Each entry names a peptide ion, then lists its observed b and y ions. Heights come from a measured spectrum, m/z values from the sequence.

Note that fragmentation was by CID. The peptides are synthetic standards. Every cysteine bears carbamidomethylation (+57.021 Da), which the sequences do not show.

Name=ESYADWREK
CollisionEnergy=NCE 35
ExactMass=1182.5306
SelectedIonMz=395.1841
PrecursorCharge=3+
mz,Rel. Int.,Annotation
217.08,3,b2
276.16,2,y2
309.67,42,y4++
367.19,100,y5++
402.70,91,y6++
454.70,9,b7++
484.24,43,y7++
519.22,1,b8++
527.75,2,y8++
566.21,2,b5

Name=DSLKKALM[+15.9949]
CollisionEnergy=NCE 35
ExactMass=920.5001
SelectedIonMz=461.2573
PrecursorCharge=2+
mz,Rel. Int.,Annotation
166.05,28,y1
203.07,5,b2
279.14,12,y2
303.69,2,y5++
322.19,1,b6++
350.17,4,y3
360.23,30,y6++
378.73,7,b7++
403.74,100,y7++
444.25,2,b4
478.27,17,y4
572.34,4,b5
606.36,30,y5
643.38,7,b6
719.45,8,y6
756.46,37,b7

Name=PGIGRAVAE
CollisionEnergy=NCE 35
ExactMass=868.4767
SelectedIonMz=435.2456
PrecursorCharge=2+
mz,Rel. Int.,Annotation
148.06,24,y1
155.08,32,b2
219.10,40,y2
241.15,5,b5++
268.17,14,b3
276.67,10,b6++
318.17,1,y3
325.19,5,b4
326.20,42,b7++
358.21,10,y7++
361.72,100,b8++
386.72,6,y8++
389.20,75,y4
481.29,8,b5
545.30,7,y5
552.33,10,b6
602.33,66,y6
651.39,67,b7
715.41,37,y7
722.43,78,b8
772.43,46,y8

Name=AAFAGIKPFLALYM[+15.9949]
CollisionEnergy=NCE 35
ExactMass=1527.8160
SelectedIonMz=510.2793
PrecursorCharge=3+
mz,Rel. Int.,Annotation
166.05,18,y1
290.15,13,b3
329.12,44,y2
330.20,11,b7++
361.19,29,b4
378.72,11,b8++
418.21,7,b5
442.20,13,y3
452.26,9,b9++
499.77,2,y8++
531.29,25,b6
544.32,18,b11++
556.31,13,y9++
584.83,95,y10++
600.86,24,b12++
620.34,36,y11++
626.32,11,y5
659.39,11,b7
682.39,20,b13++
693.88,100,y12++
729.40,2,y13++
773.39,2,y6
870.44,24,y7
1087.63,4,b11

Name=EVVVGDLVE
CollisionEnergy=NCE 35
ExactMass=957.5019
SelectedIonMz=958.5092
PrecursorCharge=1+
mz,Rel. Int.,Annotation
328.19,1,b3
427.26,2,b4
484.28,9,b5
532.26,3,y5
599.30,4,b6
631.33,20,y6
712.39,53,b7
730.40,10,y7
811.46,100,b8

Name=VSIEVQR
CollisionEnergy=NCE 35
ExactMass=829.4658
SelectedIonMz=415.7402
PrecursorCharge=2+
mz,Rel. Int.,Annotation
175.12,11,y1
187.11,33,b2
300.19,4,b3
303.18,15,y2
322.69,50,y5++
366.21,7,y6++
402.25,36,y3
429.23,11,b4
528.30,5,b5
531.29,67,y4
644.37,100,y5
656.36,4,b6
731.40,29,y6

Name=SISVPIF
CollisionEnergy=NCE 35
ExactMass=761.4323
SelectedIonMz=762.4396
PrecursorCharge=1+
mz,Rel. Int.,Annotation
279.17,1,y2
376.22,100,y3
387.22,2,b4
475.29,3,y4
484.28,1,b5
562.32,4,y5
597.36,7,b6